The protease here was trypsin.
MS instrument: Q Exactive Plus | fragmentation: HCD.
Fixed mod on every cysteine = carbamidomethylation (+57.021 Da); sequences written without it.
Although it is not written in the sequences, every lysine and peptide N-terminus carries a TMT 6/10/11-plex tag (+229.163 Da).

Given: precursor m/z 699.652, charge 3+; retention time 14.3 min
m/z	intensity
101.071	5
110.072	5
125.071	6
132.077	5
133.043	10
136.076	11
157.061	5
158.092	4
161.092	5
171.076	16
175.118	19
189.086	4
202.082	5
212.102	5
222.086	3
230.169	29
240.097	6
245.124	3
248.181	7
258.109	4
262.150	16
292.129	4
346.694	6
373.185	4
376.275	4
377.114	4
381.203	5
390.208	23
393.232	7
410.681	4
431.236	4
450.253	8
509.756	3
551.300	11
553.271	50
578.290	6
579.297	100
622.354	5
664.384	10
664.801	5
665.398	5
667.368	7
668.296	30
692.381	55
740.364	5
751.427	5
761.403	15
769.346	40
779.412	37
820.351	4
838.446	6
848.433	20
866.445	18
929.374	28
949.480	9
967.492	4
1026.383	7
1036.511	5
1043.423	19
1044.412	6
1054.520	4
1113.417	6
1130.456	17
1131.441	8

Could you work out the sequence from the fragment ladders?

A neutral mass of 2095.934 Da follows from the precursor at m/z 699.652 with charge 3+.

y series, read from the C-terminus, beginning at water plus a proton (19.018):
y1 175.118: +156.100 = R
y2 262.150: +87.032 = S
y3 390.208: +128.058 = Q
y4 553.271: +163.063 = Y
y5 668.296: +115.025 = D
y6 769.346: +101.050 = T
y7 929.374: +160.028 = C(+57.02)
y8 1043.423: +114.049 = N
y9 1130.456: +87.033 = S
Gap between the last y ion and the whole peptide (MH+): 966.49 = an open gap

Take a proton (1.007) as the start and read the b series from the N-terminus:
b1 393.232: +392.225 = Y with the terminal +229.16
b2 450.253: +57.021 = G
b3 579.297: +129.044 = E
b4 692.381: +113.084 = L/I
b5 779.412: +87.031 = S
b6 866.445: +87.033 = S
b7 967.492: +101.047 = T
b8 1054.520: +87.028 = S

Answer: the peptide is YGEISSTSNCTDYQSR, with calculated mass 2095.932 Da. The mass differences alone cannot distinguish L from I.

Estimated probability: 99%
What each peak is:
175.12	y1
262.15	y2
390.21	y3
553.27	y4
668.30	y5
769.35	y6
929.37	y7
1043.42	y8
1130.46	y9
393.23	b1
450.25	b2
579.30	b3
692.38	b4
779.41	b5
866.45	b6
967.49	b7
1054.52	b8
158.09	y1-NH3
245.12	y2-NH3
373.19	y3-NH3
1026.38	y8-NH3
1113.42	y9-NH3
761.40	b5-H2O
848.43	b6-H2O
949.48	b7-H2O
1036.51	b8-H2O
551.30	a3
664.38	a4
838.45	a6
161.09	ST-CO internal
171.08	ST-H2O internal
189.09	ST internal
202.08	SN internal
292.13	YQ internal
377.11	CTD internal
101.07	imm. Q
133.04	imm. C(cam)
136.08	imm. Y
230.17	whole tag